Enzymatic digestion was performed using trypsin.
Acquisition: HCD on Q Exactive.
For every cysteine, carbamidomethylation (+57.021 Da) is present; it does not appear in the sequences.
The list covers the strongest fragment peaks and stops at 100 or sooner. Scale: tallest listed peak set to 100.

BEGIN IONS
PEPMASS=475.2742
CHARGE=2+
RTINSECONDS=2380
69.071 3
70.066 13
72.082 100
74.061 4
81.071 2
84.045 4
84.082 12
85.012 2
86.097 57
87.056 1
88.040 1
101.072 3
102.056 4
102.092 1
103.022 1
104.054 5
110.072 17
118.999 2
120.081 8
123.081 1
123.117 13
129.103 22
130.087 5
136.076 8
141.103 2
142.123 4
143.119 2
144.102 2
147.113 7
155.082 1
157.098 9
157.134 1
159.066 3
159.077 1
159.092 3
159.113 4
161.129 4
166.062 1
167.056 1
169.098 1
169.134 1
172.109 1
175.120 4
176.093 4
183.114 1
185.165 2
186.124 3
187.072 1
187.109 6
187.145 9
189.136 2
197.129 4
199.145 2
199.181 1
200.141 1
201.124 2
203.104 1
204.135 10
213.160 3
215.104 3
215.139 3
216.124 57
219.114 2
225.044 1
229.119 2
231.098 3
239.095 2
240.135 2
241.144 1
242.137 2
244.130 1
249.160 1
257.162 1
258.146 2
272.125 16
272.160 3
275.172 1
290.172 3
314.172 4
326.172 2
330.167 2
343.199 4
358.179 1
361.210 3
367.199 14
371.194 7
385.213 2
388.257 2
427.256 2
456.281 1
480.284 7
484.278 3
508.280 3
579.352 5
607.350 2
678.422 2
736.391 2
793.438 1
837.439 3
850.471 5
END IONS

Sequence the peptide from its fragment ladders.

Precursor: m/z 475.2742; charge: 2+; neutral mass: 948.534 Da.

The y-ion series, read from the C-terminus, with a start of 19.018 (water plus a proton):
y1 147.113: +128.095 = K
y2 204.135: +57.022 = G
y3 367.199: +163.064 = Y
y4 480.284: +113.085 = L/I
y5 579.352: +99.068 = V
y6 678.422: +99.070 = V
y8 850.471: +172.049 = a gap that could be D + G
The last y ion falls 99.07 short of MH+, which corresponds to V

b series (read from the N-terminus; start 1.007, a proton):
b 157.098: +156.091 = a gap that could be R, or G + V
b 272.125: +115.027 = D
b 371.194: +99.069 = V

b 157.098 plus y 850.471 differs from the neutral mass plus two protons by 57.02 = G

The spectrum matches VGDVVLYGK, whose calculated mass is 948.528 Da. Telling L from I takes more than these masses.

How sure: confident
Peak labels: 72.082 [immonium V], 86.097 [immonium L/I], 129.103 [a2], 272.125 [b3], 367.199 [y3], 84.082 [immonium K-NH3], 204.135 [y2], 157.098 [b2], 136.076 [immonium Y], 147.113 [y1], 371.194 [b4], 480.284 [y4], 187.109 [y2-NH3], 579.352 [y5], 850.471 [y8], 130.087 [y1-NH3], 314.172 [int(DVV)], 343.199 [a4], 215.104 [int(DV)], 213.160 [int(VL)], 186.124 [y2-H2O], 185.165 [int(VL-CO)], 199.145 [int(VV)], 678.422 [y6], 427.256 [int(DVVL)], 244.130 [a3], 88.040 [immonium D]